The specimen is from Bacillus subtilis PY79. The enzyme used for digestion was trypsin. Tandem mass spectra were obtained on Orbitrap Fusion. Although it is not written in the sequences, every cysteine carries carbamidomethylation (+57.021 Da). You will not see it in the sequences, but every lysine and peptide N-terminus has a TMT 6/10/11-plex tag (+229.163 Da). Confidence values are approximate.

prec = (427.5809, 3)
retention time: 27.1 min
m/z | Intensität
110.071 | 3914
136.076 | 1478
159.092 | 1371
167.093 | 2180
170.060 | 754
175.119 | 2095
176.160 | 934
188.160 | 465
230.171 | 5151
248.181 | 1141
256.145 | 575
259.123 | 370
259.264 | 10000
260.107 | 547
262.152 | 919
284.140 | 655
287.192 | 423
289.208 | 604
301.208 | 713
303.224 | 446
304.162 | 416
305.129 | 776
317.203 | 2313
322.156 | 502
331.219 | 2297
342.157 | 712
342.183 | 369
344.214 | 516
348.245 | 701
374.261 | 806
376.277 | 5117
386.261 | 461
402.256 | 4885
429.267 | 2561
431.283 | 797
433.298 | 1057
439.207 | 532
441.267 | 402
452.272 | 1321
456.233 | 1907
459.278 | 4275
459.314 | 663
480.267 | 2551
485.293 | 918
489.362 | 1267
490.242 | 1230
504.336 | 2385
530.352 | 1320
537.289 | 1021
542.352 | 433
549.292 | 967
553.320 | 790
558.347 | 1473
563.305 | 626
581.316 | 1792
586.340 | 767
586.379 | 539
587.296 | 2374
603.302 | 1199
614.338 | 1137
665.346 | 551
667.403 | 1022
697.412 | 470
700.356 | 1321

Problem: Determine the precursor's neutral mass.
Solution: The m/z less the proton mass (1.00728), all multiplied by 3, is 1279.721 Da.

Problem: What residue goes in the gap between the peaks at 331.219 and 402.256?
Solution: The gap is 71.037, which matches alanine (A), residue mass 71.037.

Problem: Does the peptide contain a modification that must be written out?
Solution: Yes, specifically oxidation on M3.

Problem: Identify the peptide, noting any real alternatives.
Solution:
* TAM(+15.99)ENLK - secure

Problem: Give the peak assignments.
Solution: tag ion at 230.171; a1 at 303.224; b1 at 331.219; a2 at 374.261; y1 at 376.277; b2 at 402.256; b3-CH4SO at 485.293; y2 at 489.362; b3 at 549.292; y3-NH3 at 586.379; b4-CH4SO at 614.338

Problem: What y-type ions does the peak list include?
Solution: y1 and y2.

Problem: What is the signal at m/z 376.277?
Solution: The ion y1 gives the peak at m/z 376.277; it corresponds to the last residue (K), charge 1+.

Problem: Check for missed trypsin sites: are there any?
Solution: No missed sites.